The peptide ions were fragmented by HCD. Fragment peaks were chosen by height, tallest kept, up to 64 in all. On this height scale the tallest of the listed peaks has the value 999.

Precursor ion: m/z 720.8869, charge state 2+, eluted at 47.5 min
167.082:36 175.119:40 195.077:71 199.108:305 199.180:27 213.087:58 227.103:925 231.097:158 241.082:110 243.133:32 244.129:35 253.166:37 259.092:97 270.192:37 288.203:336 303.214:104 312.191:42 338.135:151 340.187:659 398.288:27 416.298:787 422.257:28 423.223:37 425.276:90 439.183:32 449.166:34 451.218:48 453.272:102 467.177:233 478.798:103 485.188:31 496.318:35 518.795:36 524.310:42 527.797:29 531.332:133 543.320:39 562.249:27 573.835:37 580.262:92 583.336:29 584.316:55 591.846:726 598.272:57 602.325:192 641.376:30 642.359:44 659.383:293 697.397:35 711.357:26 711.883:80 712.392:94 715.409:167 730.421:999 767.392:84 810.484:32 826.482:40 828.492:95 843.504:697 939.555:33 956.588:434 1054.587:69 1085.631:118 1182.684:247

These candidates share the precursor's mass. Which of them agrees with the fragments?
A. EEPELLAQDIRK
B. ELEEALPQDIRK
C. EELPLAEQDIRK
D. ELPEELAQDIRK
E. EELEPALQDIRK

Option A: EEPELLAQDIRK. For the b and y ions, the match counts are 16 for A, 5 for B, 7 for C, 11 for D and 10 for E.

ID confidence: secure
Interpreted peaks: 199.108: internal-EP-CO | 227.103: internal-EP | 231.097: a2+ | 241.082: b2-H2O+ | 243.133: internal-EL | 259.092: b2+ | 270.192: internal-IR | 303.214: y2+ | 338.135: b3-H2O+ | 340.187: internal-PEL | 398.288: y3-H2O+ | 416.298: y3+ | 422.257: y7++ | 453.272: internal-PELL | 467.177: b4-H2O+ | 478.798: y8++ | 485.188: b4+ | 524.310: internal-PELLA | 543.320: y9++ | 580.262: b5-H2O+ | 583.336: y10-NH3++ | 591.846: y10++ | 598.272: b5+ | 641.376: y5-H2O+ | 642.359: y5-NH3+ | 659.383: y5+ | 711.357: b6+ | 711.883: precursor-H2O++ | 730.421: y6+ | 826.482: y7-NH3+ | 843.504: y7+ | 939.555: y8-NH3+ | 956.588: y8+ | 1085.631: y9+ | 1182.684: y10+